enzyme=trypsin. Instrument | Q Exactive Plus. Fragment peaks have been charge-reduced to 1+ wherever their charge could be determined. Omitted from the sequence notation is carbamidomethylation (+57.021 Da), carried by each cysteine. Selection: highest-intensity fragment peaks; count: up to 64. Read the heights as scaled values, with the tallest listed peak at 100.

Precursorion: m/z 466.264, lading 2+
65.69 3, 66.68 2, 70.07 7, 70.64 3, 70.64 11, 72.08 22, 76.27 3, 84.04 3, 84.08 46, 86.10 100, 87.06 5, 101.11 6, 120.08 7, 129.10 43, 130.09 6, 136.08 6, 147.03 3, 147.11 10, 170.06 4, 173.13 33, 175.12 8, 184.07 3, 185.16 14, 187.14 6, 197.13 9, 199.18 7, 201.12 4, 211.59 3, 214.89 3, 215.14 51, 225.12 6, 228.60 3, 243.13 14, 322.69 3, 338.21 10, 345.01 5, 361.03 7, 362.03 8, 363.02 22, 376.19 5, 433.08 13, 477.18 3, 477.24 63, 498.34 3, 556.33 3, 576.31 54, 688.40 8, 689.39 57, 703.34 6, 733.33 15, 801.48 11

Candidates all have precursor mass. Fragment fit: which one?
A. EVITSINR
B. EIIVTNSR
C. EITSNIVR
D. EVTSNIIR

Option B. Matched fragment ions of the b and y series: 1 for A, 7 for B, 3 for C and 1 for D.

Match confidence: 99%
Fragment matches: 72.08 Imm-V, 84.04 Imm-E-H2O, 86.10 Imm-L/I, 87.06 Imm-N, 173.13 internal-VT-CO, 175.12 y1, 201.12 internal-VT, 215.14 a2, 225.12 b2-H2O, 243.13 b2, 338.21 b3-H2O, 376.19 y3, 477.24 y4, 556.33 b5, 576.31 y5, 689.39 y6